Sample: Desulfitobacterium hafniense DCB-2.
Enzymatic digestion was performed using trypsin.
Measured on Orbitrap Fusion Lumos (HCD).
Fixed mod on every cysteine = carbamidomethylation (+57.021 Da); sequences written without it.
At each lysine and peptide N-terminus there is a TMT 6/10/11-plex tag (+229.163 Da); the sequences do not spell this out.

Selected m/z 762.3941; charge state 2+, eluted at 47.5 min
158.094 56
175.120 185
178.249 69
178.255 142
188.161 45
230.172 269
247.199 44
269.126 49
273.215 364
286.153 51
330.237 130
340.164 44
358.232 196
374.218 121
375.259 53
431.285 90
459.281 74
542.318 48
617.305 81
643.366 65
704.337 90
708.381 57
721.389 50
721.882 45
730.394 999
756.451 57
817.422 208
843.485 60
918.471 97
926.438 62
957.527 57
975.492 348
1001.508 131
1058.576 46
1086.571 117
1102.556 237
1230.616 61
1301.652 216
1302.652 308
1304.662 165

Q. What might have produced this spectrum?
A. QTM(+15.99)TLSGGEAQR (99%)

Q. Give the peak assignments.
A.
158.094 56 y1-17
175.120 185 y1
178.249 69 n/a
178.255 142 n/a
188.161 45 n/a
230.172 269 tag ion
247.199 44 n/a
269.126 49 n/a
273.215 364 n/a
286.153 51 y2-17
330.237 130 a1
340.164 44 n/a
358.232 196 b1
374.218 121 y3
375.259 53 n/a
431.285 90 a2
459.281 74 b2
542.318 48 b3-64
617.305 81 y6
643.366 65 b4-64
704.337 90 y7
708.381 57 n/a
721.389 50 n/a
721.882 45 n/a
730.394 999 precursor-64^2
756.451 57 b5-64
817.422 208 y8
843.485 60 b6-64
918.471 97 y9
926.438 62 n/a
957.527 57 b8-64
975.492 348 n/a
1001.508 131 y10-64
1058.576 46 n/a
1086.571 117 b9-64
1102.556 237 y11-64
1230.616 61 n/a
1301.652 216 n/a
1302.652 308 n/a
1304.662 165 n/a

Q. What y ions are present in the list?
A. y1, y3, y6, y7, y8 and y9.

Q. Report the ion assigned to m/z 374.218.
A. The peak at m/z 374.218 is assigned to y3, which represents the last 3 residues (AQR), charge 1+.

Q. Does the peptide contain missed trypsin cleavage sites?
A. No missed sites.